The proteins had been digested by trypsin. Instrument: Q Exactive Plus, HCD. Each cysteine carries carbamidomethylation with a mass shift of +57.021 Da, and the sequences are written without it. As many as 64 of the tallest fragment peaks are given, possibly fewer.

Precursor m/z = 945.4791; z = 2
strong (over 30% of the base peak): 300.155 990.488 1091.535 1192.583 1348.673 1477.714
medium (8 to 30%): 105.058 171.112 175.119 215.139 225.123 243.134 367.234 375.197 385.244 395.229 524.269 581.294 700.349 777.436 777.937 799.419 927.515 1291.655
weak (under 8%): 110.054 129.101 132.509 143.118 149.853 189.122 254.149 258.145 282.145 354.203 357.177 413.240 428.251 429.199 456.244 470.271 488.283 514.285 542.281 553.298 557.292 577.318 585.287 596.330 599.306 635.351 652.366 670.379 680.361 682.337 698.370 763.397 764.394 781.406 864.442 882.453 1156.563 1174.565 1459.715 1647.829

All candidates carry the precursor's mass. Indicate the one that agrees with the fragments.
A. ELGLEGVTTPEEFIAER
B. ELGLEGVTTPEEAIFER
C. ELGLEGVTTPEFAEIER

Candidate A. The counts of b and y ions that match are 19 for A, 17 for B and 16 for C.

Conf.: almost certain, 99%
Ions assigned: 143.12: LG-CO internal, 171.11: LG internal, 175.12: y1, 215.14: a2, 225.12: b2-H2O, 243.13: b2, 258.15: GVT internal, 282.15: b3-H2O, 300.16: b3, 357.18: GLEG internal, 375.20: y3, 385.24: a4, 395.23: b4-H2O, 413.24: b4, 429.20: TTPE internal, 470.27: y4-H2O, 488.28: y4, 514.29: a5, 524.27: b5-H2O, 542.28: b5, 581.29: b6-H2O, 599.31: b6, 635.35: y5, 670.38: a7, 680.36: b7-H2O, 698.37: b7, 764.39: y6, 781.41: b8-H2O, 799.42: b8, 882.45: b9-H2O, 990.49: y8, 1091.54: y9, 1174.57: y10-H2O, 1192.58: y10, 1291.66: y11, 1348.67: y12, 1459.72: y13-H2O, 1477.71: y13, 1647.83: y15